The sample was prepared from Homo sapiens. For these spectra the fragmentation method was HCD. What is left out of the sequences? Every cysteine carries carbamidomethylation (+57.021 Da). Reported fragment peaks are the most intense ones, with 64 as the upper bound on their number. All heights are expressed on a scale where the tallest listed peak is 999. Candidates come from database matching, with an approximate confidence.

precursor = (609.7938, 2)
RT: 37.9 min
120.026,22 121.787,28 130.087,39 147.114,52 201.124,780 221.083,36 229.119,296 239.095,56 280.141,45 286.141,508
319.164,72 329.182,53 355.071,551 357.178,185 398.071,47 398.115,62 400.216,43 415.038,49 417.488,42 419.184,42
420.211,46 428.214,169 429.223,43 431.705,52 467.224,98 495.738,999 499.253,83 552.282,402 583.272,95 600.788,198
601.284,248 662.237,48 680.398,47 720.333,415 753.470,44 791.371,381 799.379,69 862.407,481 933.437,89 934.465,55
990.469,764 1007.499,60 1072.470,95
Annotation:
147.114	y1 +K
319.164	y3 +GD
420.211	y4 +T
583.272	y5 +Y
720.333	y6 +H
791.371	y7 +A
862.407	y8 +A
431.705	y8++
933.437	y9 +A
467.224	y9++
990.469	y10 +G
495.738	y10++
552.282	y11++ +L
229.119	b2 +DL
286.141	b3 +G
357.178	b4 +A
428.214	b5 +A
499.253	b6 +A
799.379	b8 +HY
1072.470	b11 +TGD
130.087	y1-NH3
201.124	a2
329.182	a4
600.788	precursor-H2O++
601.284	precursor-NH3++
280.141	internal-AAH
Best match: DLGAAAHYTGDK [confident, 99%]
Molecular formula: C52H79N15O19
Mass error: +4.4 ppm
Bond coverage: 10 of 11
Protein: Clathrin interactor 1 (CLINT1, Q14677)
Position in protein: 286-297
Order not fixed by the main ion series: G10-D11